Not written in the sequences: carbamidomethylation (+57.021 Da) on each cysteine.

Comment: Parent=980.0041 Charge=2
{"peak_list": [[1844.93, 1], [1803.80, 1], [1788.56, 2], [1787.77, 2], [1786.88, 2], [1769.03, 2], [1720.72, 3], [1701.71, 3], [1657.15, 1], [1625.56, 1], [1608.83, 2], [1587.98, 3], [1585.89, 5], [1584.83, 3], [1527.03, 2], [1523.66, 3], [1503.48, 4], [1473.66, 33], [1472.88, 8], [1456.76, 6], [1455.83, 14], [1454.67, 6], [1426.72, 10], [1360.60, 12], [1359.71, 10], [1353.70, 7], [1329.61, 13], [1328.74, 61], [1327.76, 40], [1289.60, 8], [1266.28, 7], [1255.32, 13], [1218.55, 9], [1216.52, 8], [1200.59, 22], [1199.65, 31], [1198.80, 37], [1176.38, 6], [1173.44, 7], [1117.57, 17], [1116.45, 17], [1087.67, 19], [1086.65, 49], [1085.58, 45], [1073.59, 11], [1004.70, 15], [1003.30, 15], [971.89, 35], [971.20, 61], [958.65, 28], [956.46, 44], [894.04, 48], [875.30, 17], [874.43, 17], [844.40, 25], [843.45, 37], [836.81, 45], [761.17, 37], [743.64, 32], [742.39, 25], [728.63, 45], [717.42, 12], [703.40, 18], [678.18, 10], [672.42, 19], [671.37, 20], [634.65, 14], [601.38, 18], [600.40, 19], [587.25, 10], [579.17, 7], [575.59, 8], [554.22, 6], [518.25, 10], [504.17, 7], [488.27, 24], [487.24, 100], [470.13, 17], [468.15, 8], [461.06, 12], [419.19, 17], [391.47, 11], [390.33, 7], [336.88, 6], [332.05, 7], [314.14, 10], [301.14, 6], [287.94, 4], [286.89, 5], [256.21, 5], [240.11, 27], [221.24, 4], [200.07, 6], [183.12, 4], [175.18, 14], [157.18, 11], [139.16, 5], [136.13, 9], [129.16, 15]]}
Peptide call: ATN(+0.98)SEKEIELTAALPSQR
Confidence: high, 95%
Calculated mass: 1957.9956 Da
Matched intensity: 54%
Fragment ions:
- 157.18: y1-H2O
- 175.18: y1
- 390.33: y3
- 487.24: y4
- 488.27: y4 M+1
- 504.17: b5
- 600.40: y5
- 671.37: y6
- 728.63: y13²⁺
- 742.39: y7
- 761.17: b7
- 836.81: y15²⁺
- 843.45: y8
- 844.40: y8 M+1
- 874.43: b8
- 894.04: y16²⁺
- 956.46: y9
- 971.20: prec-H2O²⁺
- 971.89: prec-NH3²⁺
- 1003.30: b9
- 1085.58: y10
- 1116.45: b10
- 1198.80: y11
- 1199.65: y11 M+1
- 1327.76: y12
- 1359.71: b13
- 1454.67: b14-H2O
- 1455.83: y13
- 1456.76: y13 M+1
- 1472.88: b14
- 1584.83: y14
- 1769.03: y16-H2O
- 1786.88: y16
- 1787.77: y16 M+1

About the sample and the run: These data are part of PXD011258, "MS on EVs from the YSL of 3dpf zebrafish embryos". Origin (species): Danio rerio. Conditions of this sample: material: extracellular vesicles. Digest: trypsin. The fragmentation method was HCD, and the measurements were made on LTQ Orbitrap. Low-resolution MS/MS; allow 0.5 m/z on fragment masses.